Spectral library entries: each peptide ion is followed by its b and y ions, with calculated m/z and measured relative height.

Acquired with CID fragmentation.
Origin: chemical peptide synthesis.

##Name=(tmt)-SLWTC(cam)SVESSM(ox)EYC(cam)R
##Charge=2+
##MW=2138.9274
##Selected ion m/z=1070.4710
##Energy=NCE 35
# m/z | rel_int | label
1965.823 | 8 | b_14
1823.740 | 10 | y_14
1805.792 | 6 | b_13
1710.656 | 27 | y_13
1642.729 | 15 | b_12
1524.576 | 38 | y_12
1513.686 | 3 | b_11
1423.529 | 26 | y_11
1366.651 | 12 | b_10
1279.619 | 27 | b_9
1263.498 | 21 | y_10
1192.587 | 100 | b_8
1176.466 | 10 | y_9
1077.398 | 6 | y_8
964.476 | 47 | b_6
948.355 | 55 | y_7
912.373 | 3 | y_14^2
877.444 | 22 | b_5
861.323 | 15 | y_6
855.831 | 3 | y_13^2
774.291 | 6 | y_5
717.413 | 37 | b_4
712.268 | 2 | y_11^2
632.253 | 1 | y_10^2
627.255 | 11 | y_4
616.366 | 52 | b_3
588.737 | 20 | y_9^2
539.202 | 6 | y_8^2
498.213 | 30 | y_3
430.286 | 42 | b_2
335.150 | 2 | y_2
317.202 | 11 | b_1
END

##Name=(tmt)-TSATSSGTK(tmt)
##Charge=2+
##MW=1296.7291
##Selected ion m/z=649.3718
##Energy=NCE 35
# m/z | rel_int | label
967.526 | 94 | y_8
922.468 | 27 | b_8
880.494 | 48 | y_7
821.420 | 17 | b_7
809.457 | 100 | y_6
764.399 | 25 | b_6
708.409 | 77 | y_5
677.367 | 33 | b_5
621.377 | 85 | y_4
590.335 | 67 | b_4
534.345 | 60 | y_3
489.287 | 63 | b_3
484.267 | 4 | y_8^2
477.323 | 19 | y_2
418.250 | 40 | b_2
405.232 | 4 | y_6^2
376.276 | 60 | y_1
331.218 | 38 | b_1
END

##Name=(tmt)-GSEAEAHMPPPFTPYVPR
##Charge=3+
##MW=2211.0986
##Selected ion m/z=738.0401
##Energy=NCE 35
# m/z | rel_int | label
1301.671 | 3 | y_11
1170.631 | 32 | y_10
1073.578 | 8 | y_9
1042.483 | 43 | b_8
976.525 | 8 | y_8
970.974 | 1 | b_16^2
911.442 | 9 | b_7
855.427 | 1 | y_15^2
791.382 | 2 | b_13^2
774.383 | 19 | b_6
755.387 | 3 | y_13^2
719.869 | 3 | y_12^2
703.346 | 8 | b_5
651.339 | 5 | y_11^2
631.356 | 5 | y_5
585.819 | 100 | y_10^2
570.271 | 6 | b_9^2
537.293 | 17 | y_9^2
521.745 | 34 | b_8^2
503.266 | 1 | b_3
488.766 | 3 | y_8^2
456.225 | 42 | b_7^2
END

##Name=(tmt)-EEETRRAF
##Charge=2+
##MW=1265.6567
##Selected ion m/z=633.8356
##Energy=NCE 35
# m/z | rel_int | label
908.458 | 16 | y_7
874.447 | 15 | b_5
779.416 | 15 | y_6
718.346 | 15 | b_4
650.373 | 25 | y_5
617.298 | 82 | b_3
551.296 | 100 | b_7^2
549.326 | 15 | y_4
515.778 | 67 | b_6^2
488.255 | 54 | b_2
454.733 | 13 | y_7^2
437.727 | 6 | b_5^2
393.224 | 21 | y_3
390.212 | 1 | y_6^2
359.213 | 34 | b_1
325.690 | 7 | y_5^2
END

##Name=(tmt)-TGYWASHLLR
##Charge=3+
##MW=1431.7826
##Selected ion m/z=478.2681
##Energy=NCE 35
# m/z | rel_int | label
895.451 | 23 | b_6
882.494 | 2 | y_7
808.419 | 32 | b_5
737.382 | 52 | b_4
696.415 | 55 | y_6
629.843 | 15 | b_9^2
625.378 | 100 | y_5
573.301 | 27 | b_8^2
551.793 | 24 | y_9^2
551.303 | 96 | b_3
538.346 | 65 | y_4
523.283 | 10 | y_8^2
516.759 | 27 | b_7^2
441.751 | 26 | y_7^2
401.287 | 72 | y_3
388.239 | 11 | b_2
348.711 | 29 | y_6^2
331.218 | 5 | b_1
313.193 | 48 | y_5^2
288.203 | 28 | y_2
269.677 | 33 | y_4^2
175.119 | 15 | y_1
END

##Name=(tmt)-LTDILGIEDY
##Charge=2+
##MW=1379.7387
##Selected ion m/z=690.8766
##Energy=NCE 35
# m/z | rel_int | label
1199.672 | 8 | b_9
1084.645 | 22 | b_8
955.603 | 100 | b_7
842.518 | 16 | b_6
822.424 | 1 | y_7
785.497 | 29 | b_5
709.340 | 16 | y_6
672.413 | 22 | b_4
596.256 | 16 | y_5
559.329 | 3 | b_3
539.235 | 3 | y_4
426.151 | 39 | y_3
297.108 | 10 | y_2
END